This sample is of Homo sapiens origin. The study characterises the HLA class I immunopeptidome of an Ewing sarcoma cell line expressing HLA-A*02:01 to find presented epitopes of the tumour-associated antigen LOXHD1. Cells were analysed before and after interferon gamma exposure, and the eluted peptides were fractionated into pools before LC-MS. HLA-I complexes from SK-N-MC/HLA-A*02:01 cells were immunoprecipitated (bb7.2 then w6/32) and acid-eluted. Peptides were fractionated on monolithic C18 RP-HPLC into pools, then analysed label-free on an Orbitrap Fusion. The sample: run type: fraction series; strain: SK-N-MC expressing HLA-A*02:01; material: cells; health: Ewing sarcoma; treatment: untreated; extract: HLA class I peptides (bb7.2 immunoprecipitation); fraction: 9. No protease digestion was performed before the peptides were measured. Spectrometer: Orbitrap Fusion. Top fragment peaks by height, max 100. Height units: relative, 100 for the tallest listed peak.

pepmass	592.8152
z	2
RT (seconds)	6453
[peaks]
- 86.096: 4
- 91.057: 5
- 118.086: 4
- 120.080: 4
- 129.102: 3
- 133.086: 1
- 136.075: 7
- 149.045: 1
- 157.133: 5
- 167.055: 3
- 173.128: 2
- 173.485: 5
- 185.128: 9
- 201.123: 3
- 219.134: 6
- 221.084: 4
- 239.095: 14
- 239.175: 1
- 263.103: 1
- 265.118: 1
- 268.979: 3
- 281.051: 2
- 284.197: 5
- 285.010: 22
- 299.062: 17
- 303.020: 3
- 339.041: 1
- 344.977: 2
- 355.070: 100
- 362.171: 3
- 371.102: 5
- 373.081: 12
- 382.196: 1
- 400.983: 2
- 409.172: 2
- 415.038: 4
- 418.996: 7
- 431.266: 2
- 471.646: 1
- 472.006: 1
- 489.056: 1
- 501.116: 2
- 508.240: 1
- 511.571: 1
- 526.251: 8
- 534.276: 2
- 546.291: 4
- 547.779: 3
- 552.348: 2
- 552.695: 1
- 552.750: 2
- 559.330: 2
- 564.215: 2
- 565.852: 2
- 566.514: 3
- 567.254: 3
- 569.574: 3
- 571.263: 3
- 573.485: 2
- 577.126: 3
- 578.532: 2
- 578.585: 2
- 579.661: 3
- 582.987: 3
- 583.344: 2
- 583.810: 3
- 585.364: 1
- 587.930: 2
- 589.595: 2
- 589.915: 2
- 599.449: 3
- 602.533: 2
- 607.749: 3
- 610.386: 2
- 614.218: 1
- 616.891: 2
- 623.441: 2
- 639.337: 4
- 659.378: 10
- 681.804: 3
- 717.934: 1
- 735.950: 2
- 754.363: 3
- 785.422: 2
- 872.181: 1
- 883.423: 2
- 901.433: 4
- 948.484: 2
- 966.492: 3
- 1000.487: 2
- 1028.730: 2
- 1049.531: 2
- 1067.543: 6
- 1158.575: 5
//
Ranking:
#1 ALVFDIGSYTV (confident)
Theoretical neutral mass: 1183.6125 Da
Error: +2.8 ppm
Share of listed intensity explained: 27%
Cleavages seen: 8 of 10
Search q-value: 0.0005
Taxon: Homo sapiens
Neutral mass: 1183.616 Da
Stretches of unproven order: A1-L2, G7-S8
Fragment assignments: {"86.096": "imm L/I", "118.086": "y1", "120.080": "imm F", "136.075": "imm Y", "157.133": "a2", "185.128": "b2", "201.123": "y2-H2O", "219.134": "y2", "284.197": "b3", "362.171": "int. VFD", "382.196": "y3", "409.172": "int. GSYT", "431.266": "b4", "508.240": "y5-H2O", "526.251": "y5", "546.291": "b5", "583.810": "p-H2O++", "639.337": "y6", "659.378": "b6", "754.363": "y7", "785.422": "b8-H2O", "883.423": "y8-H2O", "901.433": "y8", "948.484": "b9-H2O", "966.492": "b9", "1000.487": "y9", "1049.531": "b10-H2O", "1067.543": "b10"}